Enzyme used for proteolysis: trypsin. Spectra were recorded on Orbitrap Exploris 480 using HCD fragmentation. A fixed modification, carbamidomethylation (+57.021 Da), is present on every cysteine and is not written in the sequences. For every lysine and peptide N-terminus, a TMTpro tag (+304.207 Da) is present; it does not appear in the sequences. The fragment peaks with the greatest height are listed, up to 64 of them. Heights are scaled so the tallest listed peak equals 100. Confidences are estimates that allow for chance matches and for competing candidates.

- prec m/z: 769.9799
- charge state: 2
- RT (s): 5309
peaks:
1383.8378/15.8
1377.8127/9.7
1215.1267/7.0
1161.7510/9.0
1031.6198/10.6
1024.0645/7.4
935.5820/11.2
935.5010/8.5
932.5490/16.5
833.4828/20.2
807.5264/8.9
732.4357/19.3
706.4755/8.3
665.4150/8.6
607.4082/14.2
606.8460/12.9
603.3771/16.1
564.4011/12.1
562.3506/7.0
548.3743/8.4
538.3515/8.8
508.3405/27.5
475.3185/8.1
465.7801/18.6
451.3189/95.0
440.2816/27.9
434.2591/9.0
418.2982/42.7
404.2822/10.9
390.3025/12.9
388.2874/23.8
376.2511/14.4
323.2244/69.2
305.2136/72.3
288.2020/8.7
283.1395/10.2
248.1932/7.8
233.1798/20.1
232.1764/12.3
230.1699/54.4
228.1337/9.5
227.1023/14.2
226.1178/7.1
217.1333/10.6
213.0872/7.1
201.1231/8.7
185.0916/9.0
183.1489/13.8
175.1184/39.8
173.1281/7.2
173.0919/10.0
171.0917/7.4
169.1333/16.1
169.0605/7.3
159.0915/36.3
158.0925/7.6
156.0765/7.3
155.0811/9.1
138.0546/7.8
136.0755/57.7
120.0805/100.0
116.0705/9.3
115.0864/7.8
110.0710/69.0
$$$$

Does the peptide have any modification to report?
No modification to report.

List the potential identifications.
LWQTVVGK
Probability correct: 0.99

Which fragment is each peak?
451.3189,y1
305.2136,whole tag
418.2982,b1
159.0915,imm(W)
508.3405,y2
833.4828,b4
732.4357,b3
932.5490,b5
607.4082,y3
390.3025,a1
935.5820,y6
1031.6198,b6
807.5264,y5
706.4755,y4